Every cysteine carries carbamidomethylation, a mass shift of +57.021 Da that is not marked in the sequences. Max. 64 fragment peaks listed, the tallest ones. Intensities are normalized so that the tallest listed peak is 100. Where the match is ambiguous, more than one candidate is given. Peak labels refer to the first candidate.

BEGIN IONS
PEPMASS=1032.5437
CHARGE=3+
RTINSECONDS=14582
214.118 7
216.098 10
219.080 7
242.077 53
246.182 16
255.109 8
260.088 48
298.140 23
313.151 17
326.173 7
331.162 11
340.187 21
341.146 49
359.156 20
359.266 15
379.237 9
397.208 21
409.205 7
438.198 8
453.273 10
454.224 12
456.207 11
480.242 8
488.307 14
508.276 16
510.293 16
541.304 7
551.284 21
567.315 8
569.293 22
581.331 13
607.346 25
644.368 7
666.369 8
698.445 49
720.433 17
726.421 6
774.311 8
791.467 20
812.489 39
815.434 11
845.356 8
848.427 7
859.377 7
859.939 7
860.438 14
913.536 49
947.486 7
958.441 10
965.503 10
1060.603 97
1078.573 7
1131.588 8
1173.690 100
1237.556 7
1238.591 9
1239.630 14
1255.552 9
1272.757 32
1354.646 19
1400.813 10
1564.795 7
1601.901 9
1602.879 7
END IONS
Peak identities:
246.182: y2 +VK
359.266: y3 +I
488.307: y4 +E
698.445: y6 +PL
812.489: y7 +N
913.536: y8 +T
1060.603: y9 +F
1173.690: y10 +I
1272.757: y11 +V
1400.813: y12 +Q
1601.901: y15 +GGS
260.088: b3 +DGS
359.156: b4 +V
456.207: b5 +P
569.293: b6 +L
965.503: b10
1078.573: b11 +L
242.077: b3-H2O
341.146: b4-H2O
438.198: b5-H2O
551.284: b6-H2O
947.486: b10-H2O
331.162: a4
216.098: internal SQ
298.140: internal PAE
313.151: internal TNP
340.187: internal PLE
379.237: internal PLPA
397.208: internal PAEV
453.273: internal PLEI
508.276: internal PLPAE
510.293: internal PAEVL
581.331: internal PAEVLA
607.346: internal PLPAEV
ID: DGSVPLPAEVLAGGCAGGSQVIFTNPLEIVK, confident, 99%
Monoisotopic mass: 3094.6009 Da
Precursor mass error: +2.7 ppm
Intensity explained: 76%
Backbone bonds with an ion: 17 of 30
From protein: Electrogenic aspartate/glutamate antiporter SLC25A12, mitochondrial (SLC25A12, O75746)
Location: 421-451
Species: Homo sapiens
Precursor neutral mass: 3094.609 Da
Order taken from the database: D1-S3, P7-V10, A12-A16, G17-S19, P26-L27, V30-K31

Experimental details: The sample analysed here came from Homo sapiens. Conditions of this sample: material: cell line; strain: OVSAHO. Enzymatic digestion was performed using trypsin. Fragmentation technique: HCD.